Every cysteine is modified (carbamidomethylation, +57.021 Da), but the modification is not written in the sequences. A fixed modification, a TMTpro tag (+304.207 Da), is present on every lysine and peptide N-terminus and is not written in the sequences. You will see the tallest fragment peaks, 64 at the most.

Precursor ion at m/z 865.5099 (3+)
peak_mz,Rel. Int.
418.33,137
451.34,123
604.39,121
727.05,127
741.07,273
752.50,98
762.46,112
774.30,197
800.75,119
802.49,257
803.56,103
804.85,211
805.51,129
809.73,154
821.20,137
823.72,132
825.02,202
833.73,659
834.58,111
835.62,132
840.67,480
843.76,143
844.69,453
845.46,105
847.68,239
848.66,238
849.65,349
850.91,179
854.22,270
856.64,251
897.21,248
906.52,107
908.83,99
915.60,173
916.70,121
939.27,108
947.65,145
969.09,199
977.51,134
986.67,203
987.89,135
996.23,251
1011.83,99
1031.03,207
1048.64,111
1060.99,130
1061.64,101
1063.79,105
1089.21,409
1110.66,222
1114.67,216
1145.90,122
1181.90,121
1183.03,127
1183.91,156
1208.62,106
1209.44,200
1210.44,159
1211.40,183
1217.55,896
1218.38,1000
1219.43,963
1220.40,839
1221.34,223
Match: LGESTNAAKQAITQVVISR
Confidence: firm
PTMs: only the fixed ones | Monoisotopic mass: 2593.5048 Da | Backbone bonds with an ion: 12 of 18 | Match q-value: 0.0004 | Source protein: Sideroflexin-1 (Sfxn1, Q63965) | Protein positions: 215-233 | Species: Rattus norvegicus | Neutral mass: 2593.508 Da | Stretches of unproven order: G2-E3, S4-N6, I17-R19
Identified fragments: y7 802.49 | y8 915.60 | y9 986.67 | y10 1114.67 | y12++ 809.73 | y13++ 844.69 | y16++ 996.23 | y18++ 1089.21 | b1 418.33 | b3 604.39 | b6 906.52 | b7 977.51 | b8 1048.64 | b9++ 741.07 | b11++ 840.67 | b12++ 897.21 | b13++ 947.65 | b14++ 1011.83 | b16++ 1110.66 | y11++ or b5-H2O 774.30 | y17++ or b15++ 1060.99 | y7 M+1 803.56 | y8 M+1 916.70

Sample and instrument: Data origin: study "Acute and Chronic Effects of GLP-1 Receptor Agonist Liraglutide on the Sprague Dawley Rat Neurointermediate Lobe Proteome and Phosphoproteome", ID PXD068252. The sample analysed here came from Rattus norvegicus. Recorded for this sample: material: neurointermediate lobe of pituitary; strain: Sprague Dawley; fraction: 10. Peptides were generated by digestion with trypsin. MS2 spectra: CID, acquired on Orbitrap Fusion Lumos. The fragment scans are low resolution (about ±0.5 m/z).